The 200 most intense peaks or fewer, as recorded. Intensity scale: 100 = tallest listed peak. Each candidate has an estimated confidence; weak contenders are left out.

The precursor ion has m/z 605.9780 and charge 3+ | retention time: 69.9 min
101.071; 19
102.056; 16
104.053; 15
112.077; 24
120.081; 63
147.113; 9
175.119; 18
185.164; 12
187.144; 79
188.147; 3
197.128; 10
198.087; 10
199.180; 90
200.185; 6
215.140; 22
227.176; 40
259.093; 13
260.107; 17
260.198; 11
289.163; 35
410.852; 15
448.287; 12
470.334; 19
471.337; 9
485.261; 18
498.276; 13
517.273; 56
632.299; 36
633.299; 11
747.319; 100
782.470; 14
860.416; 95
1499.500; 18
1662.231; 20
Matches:
#1 ILEEMQLVIDDVENR - 0.99
Formula: C77H130N20O28S
Calculated mass: 1814.9084 Da
Explained intensity: 62%
Backbone bonds with an ion: 8 of 14
Ions assigned: y6 = 747.319, y7 = 860.416, a2 = 199.180, y4 = 517.273, b2 = 227.176, y5 = 632.299, y2 = 289.163, immonium Q = 101.071, y1 = 175.119, b4 = 485.261, int MQ = 260.107, immonium E = 102.056, immonium M = 104.053, int EE = 259.093, y5 iso1 = 633.299, a2 iso1 = 200.185

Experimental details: Recorded for this sample: organism: Treponema pedis; material: cell pellet. Protease: trypsin. Analysis was carried out on Q Exactive.